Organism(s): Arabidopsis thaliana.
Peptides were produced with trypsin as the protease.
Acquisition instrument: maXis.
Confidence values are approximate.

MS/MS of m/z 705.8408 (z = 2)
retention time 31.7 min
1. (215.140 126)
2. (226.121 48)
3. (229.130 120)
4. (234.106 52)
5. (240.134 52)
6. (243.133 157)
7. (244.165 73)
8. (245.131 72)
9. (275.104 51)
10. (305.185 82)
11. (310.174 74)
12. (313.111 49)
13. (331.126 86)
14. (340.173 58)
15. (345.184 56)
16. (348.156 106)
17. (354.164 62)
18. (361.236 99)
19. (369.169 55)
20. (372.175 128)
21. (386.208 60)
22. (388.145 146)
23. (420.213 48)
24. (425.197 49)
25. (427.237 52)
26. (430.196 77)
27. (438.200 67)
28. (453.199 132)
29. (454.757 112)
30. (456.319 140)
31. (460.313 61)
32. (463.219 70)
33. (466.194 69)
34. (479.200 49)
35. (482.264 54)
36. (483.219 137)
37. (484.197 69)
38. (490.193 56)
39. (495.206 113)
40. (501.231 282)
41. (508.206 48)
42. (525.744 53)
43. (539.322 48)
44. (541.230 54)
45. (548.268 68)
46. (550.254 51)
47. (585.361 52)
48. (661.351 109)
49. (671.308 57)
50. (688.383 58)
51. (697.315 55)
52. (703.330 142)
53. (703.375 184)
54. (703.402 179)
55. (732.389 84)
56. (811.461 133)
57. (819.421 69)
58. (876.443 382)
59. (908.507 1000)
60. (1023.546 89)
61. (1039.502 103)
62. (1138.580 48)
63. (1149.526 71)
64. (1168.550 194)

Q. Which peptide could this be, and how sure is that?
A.
#1 LEEYGSAIQDASK (99%)

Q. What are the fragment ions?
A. 215.140 a2 | 243.133 b2 | 305.185 y3 | 354.164 b3-H2O | 372.175 b3 | 420.213 y4 | 548.268 y5 | 661.351 y6 | 732.389 y7 | 819.421 y8 | 876.443 y9 | 1039.502 y10 | 1168.550 y11

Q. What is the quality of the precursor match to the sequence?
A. m/z (calc) = 705.8410; error = -0.3 ppm.